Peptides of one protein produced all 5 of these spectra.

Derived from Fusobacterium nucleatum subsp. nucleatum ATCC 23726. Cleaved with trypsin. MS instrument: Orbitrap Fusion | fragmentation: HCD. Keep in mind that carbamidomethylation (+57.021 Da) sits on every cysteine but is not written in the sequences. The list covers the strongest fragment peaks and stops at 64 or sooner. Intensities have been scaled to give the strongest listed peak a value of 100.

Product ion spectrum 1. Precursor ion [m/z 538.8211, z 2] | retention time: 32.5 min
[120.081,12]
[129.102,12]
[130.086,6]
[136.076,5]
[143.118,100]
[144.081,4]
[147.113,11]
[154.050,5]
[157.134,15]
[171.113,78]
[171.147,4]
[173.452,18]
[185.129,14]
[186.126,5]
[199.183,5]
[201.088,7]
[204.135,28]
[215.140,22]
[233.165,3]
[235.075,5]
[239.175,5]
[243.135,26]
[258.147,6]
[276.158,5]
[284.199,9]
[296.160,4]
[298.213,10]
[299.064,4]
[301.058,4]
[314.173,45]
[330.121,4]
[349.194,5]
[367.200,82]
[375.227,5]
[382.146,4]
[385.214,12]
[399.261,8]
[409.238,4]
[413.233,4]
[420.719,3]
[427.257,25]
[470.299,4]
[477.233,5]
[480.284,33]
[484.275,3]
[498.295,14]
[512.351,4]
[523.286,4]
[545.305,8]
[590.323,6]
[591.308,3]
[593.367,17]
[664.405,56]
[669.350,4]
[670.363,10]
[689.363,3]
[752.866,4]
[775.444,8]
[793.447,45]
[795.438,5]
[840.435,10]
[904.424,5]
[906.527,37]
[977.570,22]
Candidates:
* VALEALIYGK (prob. 99%)
Fragment ions:
[120.081,12] ?
[129.102,12] y1-H2O
[130.086,6] y1-NH3
[136.076,5] Y immonium
[143.118,100] a2
[144.081,4] ?
[147.113,11] y1
[154.050,5] ?
[157.134,15] int. AL-CO
[171.113,78] b2
[171.147,4] ?
[173.452,18] ?
[185.129,14] int. AL
[186.126,5] ?
[199.183,5] ?
[201.088,7] int. EA
[204.135,28] y2
[215.140,22] int. LE-CO
[233.165,3] ?
[235.075,5] ?
[239.175,5] ?
[243.135,26] int. LE
[258.147,6] ?
[276.158,5] ?
[284.199,9] b3
[296.160,4] int. ALE-H2O
[298.213,10] int. ALI
[299.064,4] ?
[301.058,4] ?
[314.173,45] int. ALE
[330.121,4] ?
[349.194,5] ?
[367.200,82] y3
[375.227,5] ?
[382.146,4] ?
[385.214,12] ?
[399.261,8] ?
[409.238,4] ?
[413.233,4] ?
[420.719,3] ?
[427.257,25] int. LEAL
[470.299,4] ?
[477.233,5] ?
[480.284,33] y4
[484.275,3] b5
[498.295,14] ?
[512.351,4] ?
[523.286,4] ?
[545.305,8] ?
[590.323,6] ?
[591.308,3] ?
[593.367,17] y5
[664.405,56] y6
[669.350,4] ?
[670.363,10] ?
[689.363,3] ?
[752.866,4] ?
[775.444,8] y7-H2O
[793.447,45] y7
[795.438,5] ?
[840.435,10] ?
[904.424,5] ?
[906.527,37] y8
[977.570,22] y9

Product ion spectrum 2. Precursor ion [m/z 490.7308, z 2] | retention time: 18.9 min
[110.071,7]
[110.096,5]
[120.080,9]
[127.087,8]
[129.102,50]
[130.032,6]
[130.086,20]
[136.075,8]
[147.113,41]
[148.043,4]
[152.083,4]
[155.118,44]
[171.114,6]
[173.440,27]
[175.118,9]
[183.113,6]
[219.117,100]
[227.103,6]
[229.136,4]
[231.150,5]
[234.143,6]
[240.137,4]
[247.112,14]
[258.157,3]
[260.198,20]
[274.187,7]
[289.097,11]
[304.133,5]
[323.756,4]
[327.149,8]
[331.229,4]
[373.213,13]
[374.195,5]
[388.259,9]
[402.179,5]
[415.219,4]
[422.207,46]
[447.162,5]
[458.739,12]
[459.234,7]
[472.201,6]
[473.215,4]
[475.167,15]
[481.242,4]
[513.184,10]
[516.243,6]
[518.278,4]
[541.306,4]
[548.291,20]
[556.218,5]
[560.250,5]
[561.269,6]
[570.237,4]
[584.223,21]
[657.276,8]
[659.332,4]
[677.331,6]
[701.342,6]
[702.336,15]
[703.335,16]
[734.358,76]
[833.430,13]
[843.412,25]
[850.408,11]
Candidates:
* M[Oxidation]VGECGAIK (prob. 99%)
Fragment ions:
[110.071,7] ?
[110.096,5] ?
[120.080,9] ?
[127.087,8] ?
[129.102,50] y1-H2O
[130.032,6] ?
[130.086,20] y1-NH3
[136.075,8] ?
[147.113,41] y1
[148.043,4] ?
[152.083,4] ?
[155.118,44] ?
[171.114,6] ?
[173.440,27] ?
[175.118,9] ?
[183.113,6] b2-CH4SO
[219.117,100] a2
[227.103,6] ?
[229.136,4] ?
[231.150,5] ?
[234.143,6] ?
[240.137,4] b3-CH4SO
[247.112,14] b2
[258.157,3] ?
[260.198,20] y2
[274.187,7] ?
[289.097,11] int. CGA
[304.133,5] b3
[323.756,4] ?
[327.149,8] ?
[331.229,4] y3
[373.213,13] ?
[374.195,5] ?
[388.259,9] y4
[402.179,5] int. CGAI
[415.219,4] ?
[422.207,46] ?
[447.162,5] ?
[458.739,12] ?
[459.234,7] ?
[472.201,6] ?
[473.215,4] ?
[475.167,15] ?
[481.242,4] ?
[513.184,10] ?
[516.243,6] ?
[518.278,4] ?
[541.306,4] ?
[548.291,20] y5
[556.218,5] ?
[560.250,5] ?
[561.269,6] ?
[570.237,4] ?
[584.223,21] ?
[657.276,8] ?
[659.332,4] ?
[677.331,6] y6
[701.342,6] ?
[702.336,15] ?
[703.335,16] ?
[734.358,76] y7
[833.430,13] y8
[843.412,25] ?
[850.408,11] ?

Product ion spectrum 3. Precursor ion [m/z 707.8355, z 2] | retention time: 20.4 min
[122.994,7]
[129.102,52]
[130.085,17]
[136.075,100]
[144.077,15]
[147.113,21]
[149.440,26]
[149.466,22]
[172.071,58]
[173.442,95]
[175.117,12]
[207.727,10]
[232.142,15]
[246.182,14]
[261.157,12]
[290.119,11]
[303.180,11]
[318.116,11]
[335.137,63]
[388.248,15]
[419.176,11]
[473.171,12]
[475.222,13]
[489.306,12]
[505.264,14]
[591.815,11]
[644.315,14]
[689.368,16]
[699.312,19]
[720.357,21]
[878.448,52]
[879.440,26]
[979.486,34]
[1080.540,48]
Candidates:
* NGYTTGTCATAAVK (prob. 99%)
Fragment ions:
[122.994,7] ?
[129.102,52] y1-H2O
[130.085,17] y1-NH3
[136.075,100] Y immonium
[144.077,15] a2
[147.113,21] y1
[149.440,26] ?
[149.466,22] ?
[172.071,58] b2
[173.442,95] ?
[175.117,12] ?
[207.727,10] ?
[232.142,15] ?
[246.182,14] y2
[261.157,12] ?
[290.119,11] ?
[303.180,11] ?
[318.116,11] ?
[335.137,63] b3
[388.248,15] y4
[419.176,11] ?
[473.171,12] ?
[475.222,13] ?
[489.306,12] y5
[505.264,14] ?
[591.815,11] ?
[644.315,14] ?
[689.368,16] ?
[699.312,19] parent-NH3²⁺
[720.357,21] y7
[878.448,52] y9
[879.440,26] ?
[979.486,34] y10
[1080.540,48] y11

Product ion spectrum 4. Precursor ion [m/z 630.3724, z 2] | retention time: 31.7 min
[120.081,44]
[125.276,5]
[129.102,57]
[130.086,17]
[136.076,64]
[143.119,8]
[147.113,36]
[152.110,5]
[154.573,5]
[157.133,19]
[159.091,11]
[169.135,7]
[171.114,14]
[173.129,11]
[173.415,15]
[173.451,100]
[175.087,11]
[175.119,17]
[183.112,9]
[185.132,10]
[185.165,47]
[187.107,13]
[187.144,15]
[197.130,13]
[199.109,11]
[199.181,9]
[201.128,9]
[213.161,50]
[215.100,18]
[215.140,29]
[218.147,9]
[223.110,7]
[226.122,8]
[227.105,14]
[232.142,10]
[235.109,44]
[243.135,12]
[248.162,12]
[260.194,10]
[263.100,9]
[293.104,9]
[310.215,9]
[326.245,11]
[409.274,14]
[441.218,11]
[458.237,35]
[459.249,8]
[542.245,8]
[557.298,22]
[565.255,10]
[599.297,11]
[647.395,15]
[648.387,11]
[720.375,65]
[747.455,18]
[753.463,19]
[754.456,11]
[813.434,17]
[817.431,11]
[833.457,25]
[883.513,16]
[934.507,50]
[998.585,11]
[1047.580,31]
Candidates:
* VIITIYVPEGR (prob. 99%)
Fragment ions:
[120.081,44] ?
[125.276,5] ?
[129.102,57] ?
[130.086,17] ?
[136.076,64] Y immonium
[143.119,8] ?
[147.113,36] ?
[152.110,5] ?
[154.573,5] ?
[157.133,19] ?
[159.091,11] ?
[169.135,7] ?
[171.114,14] ?
[173.129,11] ?
[173.415,15] ?
[173.451,100] ?
[175.087,11] ?
[175.119,17] y1
[183.112,9] ?
[185.132,10] ?
[185.165,47] a2
[187.107,13] ?
[187.144,15] ?
[197.130,13] ?
[199.109,11] ?
[199.181,9] ?
[201.128,9] ?
[213.161,50] b2
[215.100,18] ?
[215.140,29] ?
[218.147,9] ?
[223.110,7] ?
[226.122,8] ?
[227.105,14] ?
[232.142,10] y2
[235.109,44] ?
[243.135,12] ?
[248.162,12] ?
[260.194,10] ?
[263.100,9] ?
[293.104,9] ?
[310.215,9] ?
[326.245,11] b3
[409.274,14] b4-H2O
[441.218,11] ?
[458.237,35] y4
[459.249,8] ?
[542.245,8] ?
[557.298,22] y5
[565.255,10] ?
[599.297,11] ?
[647.395,15] ?
[648.387,11] ?
[720.375,65] y6
[747.455,18] ?
[753.463,19] ?
[754.456,11] ?
[813.434,17] ?
[817.431,11] ?
[833.457,25] y7
[883.513,16] ?
[934.507,50] y8
[998.585,11] ?
[1047.580,31] y9

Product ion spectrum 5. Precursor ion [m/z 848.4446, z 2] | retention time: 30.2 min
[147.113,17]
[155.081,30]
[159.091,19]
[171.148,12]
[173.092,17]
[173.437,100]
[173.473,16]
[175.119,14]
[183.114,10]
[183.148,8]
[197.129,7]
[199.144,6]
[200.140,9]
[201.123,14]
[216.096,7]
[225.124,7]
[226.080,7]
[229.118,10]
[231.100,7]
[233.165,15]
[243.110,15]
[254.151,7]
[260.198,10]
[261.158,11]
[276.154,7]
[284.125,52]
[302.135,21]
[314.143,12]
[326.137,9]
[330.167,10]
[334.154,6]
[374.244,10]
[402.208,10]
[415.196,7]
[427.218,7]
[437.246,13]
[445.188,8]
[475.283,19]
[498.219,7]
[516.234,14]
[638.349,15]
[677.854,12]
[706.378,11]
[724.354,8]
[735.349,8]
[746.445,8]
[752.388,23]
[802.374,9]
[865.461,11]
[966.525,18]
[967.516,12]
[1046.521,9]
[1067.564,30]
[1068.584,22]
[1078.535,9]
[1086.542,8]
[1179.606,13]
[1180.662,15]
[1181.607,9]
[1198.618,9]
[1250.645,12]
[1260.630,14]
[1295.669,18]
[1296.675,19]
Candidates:
* ATEVDITTLNYTNLK (prob. 99%)
Fragment ions:
[147.113,17] y1
[155.081,30] b2-H2O
[159.091,19] ?
[171.148,12] ?
[173.092,17] b2
[173.437,100] ?
[173.473,16] ?
[175.119,14] ?
[183.114,10] ?
[183.148,8] ?
[197.129,7] ?
[199.144,6] ?
[200.140,9] ?
[201.123,14] ?
[216.096,7] ?
[225.124,7] ?
[226.080,7] ?
[229.118,10] ?
[231.100,7] ?
[233.165,15] ?
[243.110,15] ?
[254.151,7] ?
[260.198,10] y2
[261.158,11] ?
[276.154,7] ?
[284.125,52] b3-H2O
[302.135,21] b3
[314.143,12] ?
[326.137,9] ?
[330.167,10] int. TEV
[334.154,6] ?
[374.244,10] y3
[402.208,10] ?
[415.196,7] ?
[427.218,7] ?
[437.246,13] ?
[445.188,8] ?
[475.283,19] y4
[498.219,7] b5-H2O
[516.234,14] b5
[638.349,15] y5
[677.854,12] ?
[706.378,11] ?
[724.354,8] ?
[735.349,8] ?
[746.445,8] ?
[752.388,23] y6
[802.374,9] ?
[865.461,11] y7
[966.525,18] y8
[967.516,12] ?
[1046.521,9] ?
[1067.564,30] y9
[1068.584,22] ?
[1078.535,9] ?
[1086.542,8] ?
[1179.606,13] ?
[1180.662,15] y10
[1181.607,9] ?
[1198.618,9] ?
[1250.645,12] ?
[1260.630,14] ?
[1295.669,18] y11
[1296.675,19] y11 iso1

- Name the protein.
  Cobalt-precorrin-5B C(1)-methyltransferase (cbiD, Q8REW8).

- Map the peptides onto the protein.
  NGYTTGTCATAAVK (8-21), VALEALIYGK (22-31), ATEVDITTLNYTNLK (33-47), VIITIYVPEGR (150-160), MVGECGAIK (367-375).

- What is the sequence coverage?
  Sequence coverage: 59/375 residues, 16%.